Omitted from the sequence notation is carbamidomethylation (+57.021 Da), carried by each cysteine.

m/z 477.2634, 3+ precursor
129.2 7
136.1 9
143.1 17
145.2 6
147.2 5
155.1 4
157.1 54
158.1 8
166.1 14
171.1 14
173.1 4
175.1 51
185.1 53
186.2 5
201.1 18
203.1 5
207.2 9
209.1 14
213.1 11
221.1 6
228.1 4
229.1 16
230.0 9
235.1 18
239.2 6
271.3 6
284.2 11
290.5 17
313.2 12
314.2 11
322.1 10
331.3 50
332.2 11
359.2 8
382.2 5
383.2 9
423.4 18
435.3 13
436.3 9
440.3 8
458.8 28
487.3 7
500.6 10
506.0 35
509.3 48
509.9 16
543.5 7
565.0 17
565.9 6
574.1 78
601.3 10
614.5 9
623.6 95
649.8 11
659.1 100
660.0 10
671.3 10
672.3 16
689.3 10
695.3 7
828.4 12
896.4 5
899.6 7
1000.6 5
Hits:
1. IAVETAGVAATDRR (confidence 0.99)
Mods: none | Chemical formula: C59H104N20O21 | Mass error: -0.1 ppm | Intensity explained: 61% | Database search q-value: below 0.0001 | Protein match: Putative S-adenosyl-L-methionine-dependent methyltransferase MSMEG_0095/MSMEI_0092 (MSMEG_0095, A0QNM2) | Location: 216-229 | Taxon: Mycolicibacterium smegmatis | Measured neutral mass: 1428.768 Da | Order taken from the database: A9-D12
Interpreted peaks:
129.2 7 unknown
136.1 9 unknown
143.1 17 unknown
145.2 6 unknown
147.2 5 unknown
155.1 4 unknown
157.1 54 a(2) or y(1)-H2O
158.1 8 unknown
166.1 14 y(2)(2+)
171.1 14 unknown
173.1 4 unknown
175.1 51 y(1)
185.1 53 b(2)
186.2 5 unknown
201.1 18 unknown
203.1 5 unknown
207.2 9 unknown
209.1 14 unknown
213.1 11 unknown
221.1 6 unknown
228.1 4 unknown
229.1 16 unknown
230.0 9 unknown
235.1 18 unknown
239.2 6 unknown
271.3 6 unknown
284.2 11 b(3)
290.5 17 unknown
313.2 12 unknown
314.2 11 unknown
322.1 10 b(7)(2+)
331.3 50 y(2)
332.2 11 unknown
359.2 8 unknown
382.2 5 unknown
383.2 9 y(11)(3+)
423.4 18 y(8)(2+)
435.3 13 unknown
436.3 9 unknown
440.3 8 unknown
458.8 28 y(9)(2+)
487.3 7 unknown
500.6 10 unknown
506.0 35 unknown
509.3 48 y(10)(2+)
509.9 16 unknown
543.5 7 unknown
565.0 17 y(11)-H2O(2+)
565.9 6 unknown
574.1 78 y(11)(2+)
601.3 10 y(5)-NH3
614.5 9 unknown
623.6 95 y(12)(2+)
649.8 11 unknown
659.1 100 y(13)(2+)
660.0 10 unknown
671.3 10 y(6)-H2O
672.3 16 y(6)-NH3
689.3 10 y(6)
695.3 7 unknown
828.4 12 unknown
896.4 5 unknown
899.6 7 unknown
1000.6 5 y(10)-NH3

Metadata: The sample was prepared from Mycolicibacterium smegmatis. Sample details: material: whole cells; medium: Middlebrook 7H9; time: mid-exponential phase (OD600 0.8); genotype: wild type. Cleaved with trypsin. Measurements were performed with Orbitrap Fusion as the instrument. The fragment scans are low resolution (about ±0.5 m/z).